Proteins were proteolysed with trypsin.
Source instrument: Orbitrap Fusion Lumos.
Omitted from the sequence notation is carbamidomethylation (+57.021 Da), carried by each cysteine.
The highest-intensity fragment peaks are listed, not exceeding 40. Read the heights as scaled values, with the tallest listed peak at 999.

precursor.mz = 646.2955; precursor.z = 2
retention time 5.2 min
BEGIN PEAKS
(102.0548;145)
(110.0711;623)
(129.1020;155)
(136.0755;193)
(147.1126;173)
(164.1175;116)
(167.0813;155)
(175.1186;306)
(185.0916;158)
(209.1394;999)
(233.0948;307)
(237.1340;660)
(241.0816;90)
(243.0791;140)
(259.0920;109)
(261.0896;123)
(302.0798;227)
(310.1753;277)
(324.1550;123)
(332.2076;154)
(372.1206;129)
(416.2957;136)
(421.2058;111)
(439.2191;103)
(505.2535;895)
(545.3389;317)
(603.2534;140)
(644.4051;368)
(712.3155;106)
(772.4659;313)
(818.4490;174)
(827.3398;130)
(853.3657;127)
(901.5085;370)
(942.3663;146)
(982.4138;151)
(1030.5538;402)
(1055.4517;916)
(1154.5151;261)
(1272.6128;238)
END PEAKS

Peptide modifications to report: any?
No modification to report.

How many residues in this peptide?
11 amino acid residues.

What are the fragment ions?
y1 147.1126
y2 310.1753
y3 439.2191
y6 712.3155
y7 827.3398
y8 942.3663
y9 1055.4517
y10 1154.5151
b2 237.1340
b8 853.3657
b9 982.4138
y1-H2O 129.1020
y3-H2O 421.2058
b3-H2O 332.2076
a2 209.1394
imm(E) 102.0548
imm(H) 110.0711
imm(Y) 136.0755

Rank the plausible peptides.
{"HVLDDASDEYK": "very high"}
Likely also present: EMEEQVEIKR (2+), giving y1 175.1186, b2 261.0896, y3 416.2957, y4 545.3389, y5 644.4051, y6 772.4659, y7 901.5085, y8 1030.5538